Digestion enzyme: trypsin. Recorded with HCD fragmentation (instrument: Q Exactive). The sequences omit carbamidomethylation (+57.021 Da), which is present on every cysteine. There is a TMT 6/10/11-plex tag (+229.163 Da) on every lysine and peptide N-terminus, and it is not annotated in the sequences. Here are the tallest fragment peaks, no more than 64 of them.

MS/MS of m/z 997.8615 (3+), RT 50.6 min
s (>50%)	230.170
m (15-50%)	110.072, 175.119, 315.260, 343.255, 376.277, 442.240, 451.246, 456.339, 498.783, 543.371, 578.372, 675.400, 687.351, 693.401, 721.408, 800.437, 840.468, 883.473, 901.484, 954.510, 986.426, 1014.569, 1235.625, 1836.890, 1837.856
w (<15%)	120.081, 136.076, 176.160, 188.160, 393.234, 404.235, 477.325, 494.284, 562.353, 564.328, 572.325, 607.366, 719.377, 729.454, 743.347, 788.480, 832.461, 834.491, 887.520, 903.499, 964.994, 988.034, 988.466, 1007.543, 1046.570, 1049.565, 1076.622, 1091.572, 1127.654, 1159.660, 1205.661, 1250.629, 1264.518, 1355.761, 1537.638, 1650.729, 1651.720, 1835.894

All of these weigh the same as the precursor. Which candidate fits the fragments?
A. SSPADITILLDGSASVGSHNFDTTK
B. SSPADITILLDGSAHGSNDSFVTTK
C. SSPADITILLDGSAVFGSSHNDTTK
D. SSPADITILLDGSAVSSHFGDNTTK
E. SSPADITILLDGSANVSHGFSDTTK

(A)

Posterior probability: 99%
Ion assignments:
- intact tag, 230.170
- b5+, 687.351
- y1+, 376.277
- b7+, 901.484
- y3+, 578.372
- y6+, 954.510
- b8+, 1014.569
- b7-H2O+, 883.473
- y5+, 840.468
- y9+, 1235.625
- immonium H, 110.072
- b6+, 800.437
- y4+, 693.401
- b9+, 1127.654
- immonium F, 120.081
- b2+, 404.235
- y2+, 477.325
- y7+, 1091.572
- b11+, 1355.761
- b4+, 572.325